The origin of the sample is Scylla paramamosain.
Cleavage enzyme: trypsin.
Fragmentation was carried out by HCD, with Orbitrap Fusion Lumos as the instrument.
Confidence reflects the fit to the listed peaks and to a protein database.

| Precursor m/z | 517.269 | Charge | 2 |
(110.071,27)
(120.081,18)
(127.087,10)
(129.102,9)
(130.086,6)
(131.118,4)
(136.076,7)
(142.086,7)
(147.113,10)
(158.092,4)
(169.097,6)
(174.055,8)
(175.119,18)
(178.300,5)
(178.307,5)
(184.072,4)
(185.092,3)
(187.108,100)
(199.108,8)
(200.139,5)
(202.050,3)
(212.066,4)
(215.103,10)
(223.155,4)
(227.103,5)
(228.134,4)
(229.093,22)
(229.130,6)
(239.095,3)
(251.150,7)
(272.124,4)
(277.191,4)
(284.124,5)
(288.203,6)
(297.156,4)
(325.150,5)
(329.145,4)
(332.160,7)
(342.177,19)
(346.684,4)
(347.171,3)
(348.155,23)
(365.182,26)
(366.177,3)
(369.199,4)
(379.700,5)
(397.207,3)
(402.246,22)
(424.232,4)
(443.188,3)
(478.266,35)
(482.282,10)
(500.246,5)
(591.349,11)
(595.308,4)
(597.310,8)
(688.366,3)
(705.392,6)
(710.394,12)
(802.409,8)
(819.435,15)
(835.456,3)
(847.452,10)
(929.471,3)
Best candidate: DVNNILW[Dioxidation]K (90%)
Intensity explained: 53%
Cleavages seen: 6 of 7
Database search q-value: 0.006
Residues the ladder does not order: D1-V2
Matched peaks:
* 129.102 = y1-H2O
* 130.086 = y1-NH3
* 147.113 = y1
* 187.108 = a2
* 200.139 = int(NI-CO)
* 215.103 = b2
* 228.134 = int(NI)
* 229.093 = int(NN)
* 329.145 = b3
* 332.160 = int(LW[Dioxidation])
* 342.177 = int(NNI)
* 347.171 = y2-H2O
* 348.155 = y2-NH3
* 365.182 = y2
* 443.188 = b4
* 478.266 = y3
* 591.349 = y4
* 688.366 = y5-NH3
* 705.392 = y5
* 802.409 = y6-NH3
* 819.435 = y6